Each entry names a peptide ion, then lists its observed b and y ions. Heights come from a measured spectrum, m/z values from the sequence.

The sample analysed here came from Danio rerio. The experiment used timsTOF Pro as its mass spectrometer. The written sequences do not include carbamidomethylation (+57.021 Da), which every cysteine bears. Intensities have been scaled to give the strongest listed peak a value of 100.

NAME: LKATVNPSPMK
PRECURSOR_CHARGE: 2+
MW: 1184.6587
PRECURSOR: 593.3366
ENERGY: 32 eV
peak_mz	rel. int.	annotation
242.186	18	b2
278.153	24	y2
313.223	13	b3
375.206	100	y3
414.271	15	b4
462.238	33	y4
513.340	15	b5
559.291	60	y5
627.382	19	b6
673.334	28	y6
772.402	38	y7
811.467	40	b8
873.450	13	y8
908.520	12	b9
944.487	88	y9
1039.560	25	b10
1072.582	13	y10

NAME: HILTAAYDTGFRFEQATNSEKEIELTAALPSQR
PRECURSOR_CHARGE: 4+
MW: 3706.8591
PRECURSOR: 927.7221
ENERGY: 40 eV
peak_mz	rel. int.	annotation
251.150	25	b2
364.234	18	b3
390.210	9	y3
422.238	26	y8^2
465.282	21	b4
478.780	25	y9^2
487.262	100	y4
536.319	15	b5
543.301	6	y10^2
600.346	31	y5
607.356	26	b6
664.364	8	y12^2
671.383	97	y6
673.846	26	b12^2
728.412	37	y13^2
742.421	78	y7
747.380	12	b13^2
770.420	4	b7
792.933	11	y14^2
811.902	21	b14^2
836.449	5	y15^2
843.468	74	y8
875.931	26	b15^2
885.446	16	b8
893.471	8	y16^2
911.450	27	b16^2
943.995	18	y17^2
956.552	7	y9
961.973	15	b17^2
1018.995	16	b18^2
1043.516	4	b10
1043.542	17	y19^2
1062.511	16	b19^2
1085.595	43	y10
1127.032	11	b20^2
1191.080	4	b21^2
1198.679	6	y11
1255.601	9	b22^2
1327.722	15	y12
1412.217	4	y25^2
1455.817	3	y13

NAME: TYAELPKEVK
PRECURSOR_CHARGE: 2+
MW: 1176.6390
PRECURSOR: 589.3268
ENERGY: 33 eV
peak_mz	rel. int.	annotation
246.181	18	y2
265.118	100	b2
336.155	9	b3
375.224	35	y3
465.198	18	b4
503.319	39	y4
578.282	31	b5
600.372	87	y5
713.456	34	y6
842.498	36	y7
913.535	31	y8
932.472	19	b8
1031.541	19	b9
1076.599	28	y9

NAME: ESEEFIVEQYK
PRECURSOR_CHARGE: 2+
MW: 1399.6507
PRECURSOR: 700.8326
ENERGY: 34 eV
peak_mz	rel. int.	annotation
310.176	42	y2
346.124	73	b3
438.235	52	y3
475.167	77	b4
567.277	100	y4
622.235	17	b5
666.346	77	y5
735.320	35	b6
779.430	48	y6
926.498	16	y7
1055.541	18	y8
1184.583	24	y9

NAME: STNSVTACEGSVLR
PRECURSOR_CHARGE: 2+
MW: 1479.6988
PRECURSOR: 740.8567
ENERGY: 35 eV
peak_mz	rel. int.	annotation
288.203	55	y2
303.130	46	b3
387.271	12	y3
390.162	98	b4
474.303	36	y4
489.230	100	b5
531.325	34	y5
590.278	11	b6
660.367	16	y6
661.315	23	b7
820.398	59	y7
891.435	24	y8
992.483	64	y9
1091.551	13	y10
1178.583	54	y11

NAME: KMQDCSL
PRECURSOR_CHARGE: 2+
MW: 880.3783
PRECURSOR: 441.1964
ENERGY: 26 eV
peak_mz	rel. int.	annotation
260.143	33	b2
379.165	52	y3
388.201	52	b3
494.192	16	y4
503.228	100	b4
622.250	8	y5
663.259	39	b5
750.291	63	b6
753.291	9	y6

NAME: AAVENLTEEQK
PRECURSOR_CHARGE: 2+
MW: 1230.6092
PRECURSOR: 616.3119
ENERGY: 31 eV
peak_mz	rel. int.	annotation
242.150	11	b3
275.171	100	y2
371.193	66	b4
404.214	76	y3
485.235	26	b5
533.257	42	y4
598.320	40	b6
634.304	58	y5
699.367	36	b7
747.388	48	y6
861.431	36	y7
990.474	52	y8
1089.542	26	y9

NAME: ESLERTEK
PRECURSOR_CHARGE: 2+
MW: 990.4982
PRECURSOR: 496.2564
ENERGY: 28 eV
peak_mz	rel. int.	annotation
217.082	7	b2
377.203	30	y3
459.209	31	b4
533.304	100	y4
615.310	36	b5
662.347	60	y5
716.357	19	b6
775.431	84	y6
845.400	37	b7
862.463	31	y7

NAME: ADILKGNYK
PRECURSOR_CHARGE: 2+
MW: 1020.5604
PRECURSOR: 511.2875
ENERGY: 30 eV
peak_mz	rel. int.	annotation
187.071	1	b2
300.155	32	b3
310.176	21	y2
413.239	4	b4
424.219	11	y3
481.241	100	y4
541.334	4	b5
598.356	7	b6
609.336	95	y5
712.399	11	b7
722.420	94	y6
835.504	4	y7
875.462	6	b8
950.531	2	y8

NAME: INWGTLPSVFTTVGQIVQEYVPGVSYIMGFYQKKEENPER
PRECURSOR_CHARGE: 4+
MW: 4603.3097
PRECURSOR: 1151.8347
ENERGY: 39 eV
peak_mz	rel. int.	annotation
414.214	27	b3
451.222	16	y7^2
471.235	30	b4
515.270	25	y8^2
572.283	100	b5
685.367	12	b6
782.420	58	b7
968.520	12	b9
1136.557	51	y19^2
1267.623	12	y21^2
1332.144	36	y22^2
1396.173	43	y23^2
1445.708	100	y24^2

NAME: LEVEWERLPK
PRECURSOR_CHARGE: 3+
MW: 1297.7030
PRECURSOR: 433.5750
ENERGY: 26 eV
peak_mz	rel. int.	annotation
243.134	51	b2
244.166	54	y2
257.179	100	y4^2
357.250	71	y3
414.740	45	y6^2
471.245	16	b4
471.738	32	b7^2
479.261	81	y7^2
513.351	84	y4
528.795	73	y8^2
593.317	84	y9^2
642.393	35	y5
828.473	51	y6
957.515	45	y7